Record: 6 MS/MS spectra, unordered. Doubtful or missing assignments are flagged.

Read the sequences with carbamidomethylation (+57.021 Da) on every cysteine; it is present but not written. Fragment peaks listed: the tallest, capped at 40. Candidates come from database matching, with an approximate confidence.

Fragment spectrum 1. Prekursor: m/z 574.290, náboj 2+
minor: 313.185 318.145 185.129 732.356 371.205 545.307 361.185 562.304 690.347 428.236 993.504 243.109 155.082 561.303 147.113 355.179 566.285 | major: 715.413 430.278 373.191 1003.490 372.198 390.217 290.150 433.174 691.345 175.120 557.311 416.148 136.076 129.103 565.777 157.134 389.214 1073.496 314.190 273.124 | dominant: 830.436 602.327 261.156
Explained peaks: 147.11 y1 | 261.16 y2 | 602.33 y5 | 715.41 y6 | 830.44 y7 | 318.15 b2 | 433.17 b3 | 129.10 y1-H2O | 416.15 b3-NH3 | 290.15 a2 | 565.78 precursor-NH3^2
First choice: (+42.01)-M(+15.99)KDINLNNK 0.40
Measured neutral mass: 1146.565 Da

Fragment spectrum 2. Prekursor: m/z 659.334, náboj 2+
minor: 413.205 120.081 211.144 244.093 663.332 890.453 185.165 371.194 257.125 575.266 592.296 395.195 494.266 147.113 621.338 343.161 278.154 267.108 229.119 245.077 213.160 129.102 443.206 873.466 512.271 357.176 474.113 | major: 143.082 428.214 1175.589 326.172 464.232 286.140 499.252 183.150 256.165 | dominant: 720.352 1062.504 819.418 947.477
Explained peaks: none
First choice: no peptide assigned
Measured neutral mass: 1316.653 Da

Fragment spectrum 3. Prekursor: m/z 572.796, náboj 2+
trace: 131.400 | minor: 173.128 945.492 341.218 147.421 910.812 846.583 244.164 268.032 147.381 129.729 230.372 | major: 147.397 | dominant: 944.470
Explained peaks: 244.16 y2 | 341.22 y3 | 944.47 y10 | 173.13 a2
First choice: SIPGSSSSTPPK 0.75
Measured neutral mass: 1143.577 Da

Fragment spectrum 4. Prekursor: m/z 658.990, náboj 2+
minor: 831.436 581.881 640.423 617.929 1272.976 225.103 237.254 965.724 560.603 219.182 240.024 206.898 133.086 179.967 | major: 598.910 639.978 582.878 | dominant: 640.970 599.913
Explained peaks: none
First choice: not identified
Measured neutral mass: 1315.965 Da

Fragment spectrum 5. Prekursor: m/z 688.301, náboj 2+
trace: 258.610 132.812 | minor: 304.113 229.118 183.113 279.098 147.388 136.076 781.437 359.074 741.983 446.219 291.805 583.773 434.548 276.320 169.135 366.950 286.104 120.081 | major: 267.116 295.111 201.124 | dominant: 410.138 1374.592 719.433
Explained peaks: none
First choice: unknown
Measured neutral mass: 1374.587 Da

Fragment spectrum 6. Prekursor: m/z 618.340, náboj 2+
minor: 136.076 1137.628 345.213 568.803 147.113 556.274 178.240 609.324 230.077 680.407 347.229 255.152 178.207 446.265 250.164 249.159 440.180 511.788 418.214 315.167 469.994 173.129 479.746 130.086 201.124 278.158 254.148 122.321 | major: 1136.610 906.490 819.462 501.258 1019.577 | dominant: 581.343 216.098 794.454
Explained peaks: none
First choice: not identified
Measured neutral mass: 1234.665 Da

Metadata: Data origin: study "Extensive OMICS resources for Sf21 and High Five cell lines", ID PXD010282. The study covers Spodoptera frugiperda and Trichoplusia ni. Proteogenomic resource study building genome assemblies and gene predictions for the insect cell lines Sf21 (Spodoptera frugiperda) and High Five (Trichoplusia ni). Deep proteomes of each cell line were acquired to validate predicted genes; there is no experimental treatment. The enzyme used for digestion was trypsin. Note that fragments of known charge are reported as if singly charged.